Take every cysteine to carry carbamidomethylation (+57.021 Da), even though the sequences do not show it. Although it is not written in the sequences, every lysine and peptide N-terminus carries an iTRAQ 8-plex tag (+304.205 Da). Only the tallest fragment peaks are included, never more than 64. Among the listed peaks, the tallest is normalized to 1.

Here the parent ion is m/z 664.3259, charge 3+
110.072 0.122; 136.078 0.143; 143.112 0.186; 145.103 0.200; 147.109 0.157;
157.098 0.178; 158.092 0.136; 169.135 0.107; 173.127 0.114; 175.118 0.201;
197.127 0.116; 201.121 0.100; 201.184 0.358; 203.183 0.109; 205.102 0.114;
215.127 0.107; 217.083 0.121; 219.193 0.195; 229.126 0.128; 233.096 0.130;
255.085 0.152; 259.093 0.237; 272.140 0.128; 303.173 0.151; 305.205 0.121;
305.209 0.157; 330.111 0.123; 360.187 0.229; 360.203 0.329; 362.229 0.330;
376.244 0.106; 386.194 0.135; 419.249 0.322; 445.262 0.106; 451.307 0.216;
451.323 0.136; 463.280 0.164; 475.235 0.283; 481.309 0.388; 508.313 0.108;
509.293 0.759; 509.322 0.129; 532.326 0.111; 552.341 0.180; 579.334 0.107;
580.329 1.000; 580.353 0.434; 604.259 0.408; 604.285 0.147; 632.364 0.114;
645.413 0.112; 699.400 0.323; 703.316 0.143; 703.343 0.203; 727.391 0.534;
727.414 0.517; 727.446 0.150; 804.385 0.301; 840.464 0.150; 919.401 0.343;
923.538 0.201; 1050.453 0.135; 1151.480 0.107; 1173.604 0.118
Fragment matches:
175.118,y(1)
360.203,y(3)
475.235,y(4)
604.259,y(5)
703.343,y(6)
804.385,y(7)
919.401,y(8)
1050.453,y(9)
1151.480,y(10)
362.229,b(1)
509.293,b(2)
580.329,b(3)
727.414,b(4)
158.092,y(1)-17
272.140,y(2)-17
923.538,b(6)-18
481.309,a(2)
552.341,a(3)
173.127,internal TV-28
201.121,internal TV
205.102,internal TM-28
233.096,internal TM
305.209,cleaved tag
Peptide: GFAFITMDTVEDANR
Est. probability: 99%
Calculated monoisotopic mass: 1989.9773 Da; Mass error: -10.7 ppm; Backbone bonds with an ion: 13 of 14; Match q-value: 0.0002; Protein: RRM domain-containing protein (Ahy_Scaffold1g107168, A0A444WUP1); Residues: 114-128; Protein's organism: Arachis hypogaea; Precursor neutral mass: 1989.956 Da; Residues whose order the peaks leave open: A13-N14

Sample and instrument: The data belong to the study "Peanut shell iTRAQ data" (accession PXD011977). Material from Arachis hypogaea was analysed. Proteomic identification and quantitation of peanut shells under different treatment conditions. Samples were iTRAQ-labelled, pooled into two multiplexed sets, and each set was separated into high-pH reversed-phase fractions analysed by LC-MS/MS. The sample: run type: fraction series; material: shell; extract: high-pH reversed-phase peptide fraction; itraq channels: mixed treatment conditions. Protease used: trypsin. The spectra were recorded on TripleTOF 5600.